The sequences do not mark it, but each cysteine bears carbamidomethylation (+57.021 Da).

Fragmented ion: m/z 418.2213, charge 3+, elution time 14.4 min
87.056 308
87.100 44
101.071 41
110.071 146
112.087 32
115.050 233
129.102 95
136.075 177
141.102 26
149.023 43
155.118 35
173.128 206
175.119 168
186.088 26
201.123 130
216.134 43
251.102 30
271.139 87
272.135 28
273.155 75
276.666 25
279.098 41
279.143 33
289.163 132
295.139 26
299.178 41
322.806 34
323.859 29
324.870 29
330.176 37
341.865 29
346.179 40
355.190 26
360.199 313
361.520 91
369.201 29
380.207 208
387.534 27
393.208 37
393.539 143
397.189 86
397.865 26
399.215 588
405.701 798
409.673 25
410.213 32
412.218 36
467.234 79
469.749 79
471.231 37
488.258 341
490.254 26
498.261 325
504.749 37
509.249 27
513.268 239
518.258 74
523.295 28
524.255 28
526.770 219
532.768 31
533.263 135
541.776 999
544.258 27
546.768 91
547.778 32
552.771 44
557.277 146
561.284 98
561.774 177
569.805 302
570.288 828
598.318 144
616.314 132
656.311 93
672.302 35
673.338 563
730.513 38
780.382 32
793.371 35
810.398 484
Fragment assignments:
  175.12 y_1 +R
  289.16 y_2 +N
  360.20 y_3 +A
  488.26 y_4 +Q
  616.31 y_5 +Q
  673.34 y_6 +G
  810.40 y_7 +H
  405.70 y_7^2
  526.77 y_8^2 +K[+114.0429]
  570.29 y_9^2 +S
  201.12 b_2 +LS
  272.14 y_2-17
  471.23 y_4-17
  656.31 y_6-17
  793.37 y_7-17
  397.19 y_7-17^2
  518.26 y_8-17^2
  561.28 y_9-18^2
  561.77 y_9-17^2
  173.13 a_2
  412.22 precursor-18^3
  186.09 internal GQ
  330.18 internal SK[+114.0429]
  380.21 internal K[+114.0429]H
  467.23 internal SK[+114.0429]H
  524.26 internal SK[+114.0429]HG
  87.06 immonium N
  101.07 immonium Q
  110.07 immonium H
  112.09 immonium R-17
Top hit: LSK[+114.0429]HGQQANR (prob. 99%)
Modifications: a diglycine remnant of ubiquitin on K3; Elemental formula: C50H85N21O17; Calculated monoisotopic mass: 1251.6432 Da; Bonds covered: 9 of 9; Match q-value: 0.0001; From protein: Amyloid protein-binding protein 2 (Appbp2, Q9DAX9); Protein positions: 196-205

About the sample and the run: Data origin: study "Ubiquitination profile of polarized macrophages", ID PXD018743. The sample was sourced from Mus musculus. Sample conditions: material: macrophages; treatment: lipopolysaccharide; extract: K-ε-GG ubiquitin remnant peptide enrichment. Protein cleavage by trypsin. The instrument was Q Exactive, and the fragmentation method was HCD.